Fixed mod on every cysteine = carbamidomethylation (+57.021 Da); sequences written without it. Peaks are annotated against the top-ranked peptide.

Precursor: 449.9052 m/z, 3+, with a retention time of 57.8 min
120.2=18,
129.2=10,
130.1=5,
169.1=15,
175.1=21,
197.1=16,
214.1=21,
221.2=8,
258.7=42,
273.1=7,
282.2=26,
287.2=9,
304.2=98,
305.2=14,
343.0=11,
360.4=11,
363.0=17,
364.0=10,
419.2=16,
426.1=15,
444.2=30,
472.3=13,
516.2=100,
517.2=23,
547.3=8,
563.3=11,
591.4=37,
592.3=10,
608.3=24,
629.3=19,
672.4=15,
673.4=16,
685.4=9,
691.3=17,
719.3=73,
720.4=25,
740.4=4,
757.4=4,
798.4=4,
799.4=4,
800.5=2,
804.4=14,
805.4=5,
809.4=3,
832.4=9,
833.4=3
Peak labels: immonium F at 120.2; y1 at 175.1; y4 2+ at 258.7; b5-H2O 2+ or y2-NH3 at 287.2; y2 at 304.2; b6 2+ at 360.4; y3 at 419.2; b4 at 444.2; y4 at 516.2; y4 M+1 at 517.2; b5 at 591.4; b5 M+1 at 592.3; y5 at 629.3; b6 at 719.3; b6 M+1 at 720.4; y6-NH3 at 740.4; y6 at 757.4; b7 at 832.4; b7 M+1 at 833.4
Best hit: SRVTFQLPDER (confidence 99%)
PTMs: none
Molecular formula: C58H94N18O19
Monoisotopic mass: 1346.6943 Da
Mass error: -0.4 ppm
Backbone bonds with an ion: 7 of 10
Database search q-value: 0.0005
Stretches of unproven order: S1-T4

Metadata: Organism(s): Danio rerio. Sample details: material: extracellular vesicles. Protease for the digest: trypsin. Note that the data were acquired on LTQ Orbitrap with HCD fragmentation. Fragment m/z values are accurate only to about 0.5.